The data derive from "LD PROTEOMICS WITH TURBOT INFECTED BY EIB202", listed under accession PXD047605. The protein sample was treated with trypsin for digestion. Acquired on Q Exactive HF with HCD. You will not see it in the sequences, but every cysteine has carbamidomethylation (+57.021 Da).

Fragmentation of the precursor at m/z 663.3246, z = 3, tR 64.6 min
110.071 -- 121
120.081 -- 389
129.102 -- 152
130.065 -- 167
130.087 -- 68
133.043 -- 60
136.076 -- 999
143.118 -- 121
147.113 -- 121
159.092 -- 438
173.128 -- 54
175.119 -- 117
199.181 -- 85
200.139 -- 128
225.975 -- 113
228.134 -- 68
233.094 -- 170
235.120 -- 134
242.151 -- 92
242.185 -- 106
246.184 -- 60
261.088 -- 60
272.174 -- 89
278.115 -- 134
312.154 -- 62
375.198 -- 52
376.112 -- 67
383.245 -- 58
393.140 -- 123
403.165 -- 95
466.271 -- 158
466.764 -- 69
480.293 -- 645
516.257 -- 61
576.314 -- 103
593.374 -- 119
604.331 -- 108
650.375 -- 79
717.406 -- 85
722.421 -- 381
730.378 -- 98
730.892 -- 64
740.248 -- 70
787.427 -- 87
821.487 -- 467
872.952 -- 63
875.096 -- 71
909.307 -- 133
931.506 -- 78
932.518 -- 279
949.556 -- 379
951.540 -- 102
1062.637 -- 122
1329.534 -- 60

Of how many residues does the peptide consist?
16 residues in total.

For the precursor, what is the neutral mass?
From (m/z − 1.00728) × 3 we get 1986.952 Da.

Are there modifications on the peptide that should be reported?
The answer is no.

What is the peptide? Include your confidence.
#1 YNDMSEWLQVELPHVK: 0.99

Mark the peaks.
ion	m/z
immonium Y	136.076
y4	480.293
y7	821.487
immonium W	159.092
y6	722.421
y8	949.556
y8-NH3	932.518
y8-H2O²⁺	466.271
y1-H2O	129.102
PH internal	235.120
b2	278.115
b7-NH3	909.307
QV-CO internal	200.139
b3	393.140
y9	1062.637
immonium H	110.071
y1	147.113
y5	593.374
SEW internal	403.165
LQ internal	242.151
b6	740.248
y8-NH3²⁺	466.764
y1-NH3	130.087
QV internal	228.134
b3-NH3	376.112
b2-NH3	261.088
y2	246.184
y3	383.245

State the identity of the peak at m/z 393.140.
m/z: 393.140 | Ion: b3 | Description: the first 3 residues (YND), charge 1+